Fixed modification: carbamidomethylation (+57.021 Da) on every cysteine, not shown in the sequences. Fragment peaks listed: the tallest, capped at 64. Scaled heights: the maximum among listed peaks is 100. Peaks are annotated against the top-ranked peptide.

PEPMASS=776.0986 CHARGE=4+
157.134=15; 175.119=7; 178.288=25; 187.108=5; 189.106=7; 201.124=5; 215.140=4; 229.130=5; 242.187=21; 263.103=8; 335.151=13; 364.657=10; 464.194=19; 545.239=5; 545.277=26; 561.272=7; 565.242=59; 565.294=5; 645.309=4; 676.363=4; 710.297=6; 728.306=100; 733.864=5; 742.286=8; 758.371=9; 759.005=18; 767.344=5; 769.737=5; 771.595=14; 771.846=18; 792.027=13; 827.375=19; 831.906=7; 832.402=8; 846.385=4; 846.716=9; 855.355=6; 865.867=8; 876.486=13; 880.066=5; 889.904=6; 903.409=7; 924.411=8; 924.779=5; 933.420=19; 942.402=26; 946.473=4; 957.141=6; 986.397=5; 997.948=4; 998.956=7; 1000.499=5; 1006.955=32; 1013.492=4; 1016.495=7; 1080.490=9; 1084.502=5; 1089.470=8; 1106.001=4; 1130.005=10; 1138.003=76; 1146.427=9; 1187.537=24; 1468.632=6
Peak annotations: {"175.119": "y(1)", "263.103": "int(FD)", "335.151": "y(2)", "364.657": "y(5)^2+", "464.194": "y(3)", "545.239": "y(8)^2+", "545.277": "b(5)", "565.242": "y(4)", "565.294": "b(11)^2+", "645.309": "b(12)^2+", "710.297": "y(5)-H2O", "728.306": "y(5)", "759.005": "b(20)^3+", "771.595": "p-H2O^4+", "771.846": "p-NH3^4+", "792.027": "b(21)^3+", "827.375": "y(6)", "846.385": "b(8)", "880.066": "b(23)^3+", "889.904": "b(16)^2+", "903.409": "b(9)", "924.411": "b(17)-H2O^2+", "933.420": "b(17)^2+", "942.402": "y(7)", "997.948": "b(18)-H2O^2+", "1006.955": "b(18)^2+", "1016.495": "b(10)", "1080.490": "b(19)^2+", "1089.470": "y(8)", "1138.003": "b(20)^2+", "1187.537": "b(21)^2+"}
Possible sequences:
  KDAMVPM(+15.99)GGLLCMKDDSFFDVYTECR | more likely than not
  KDAM(+15.99)VPMGGLLCMKDDSFFDVYTECR | less likely
The peaks do not settle the modification site.
From protein: Tryptophanase (tnaA, Q8XB34)
Organism: Escherichia coli
Neutral mass: 3100.365 Da

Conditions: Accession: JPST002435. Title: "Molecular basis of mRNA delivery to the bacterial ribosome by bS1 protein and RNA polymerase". Biological source: Escherichia coli. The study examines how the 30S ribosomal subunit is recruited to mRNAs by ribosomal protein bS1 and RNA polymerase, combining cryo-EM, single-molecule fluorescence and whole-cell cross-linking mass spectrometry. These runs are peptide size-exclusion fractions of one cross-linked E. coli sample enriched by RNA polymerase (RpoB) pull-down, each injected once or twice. The sample: fraction: peptide SEC fraction 7. The peptides come from proteins digested with trypsin. MS instrument: Orbitrap Fusion Lumos | fragmentation: HCD.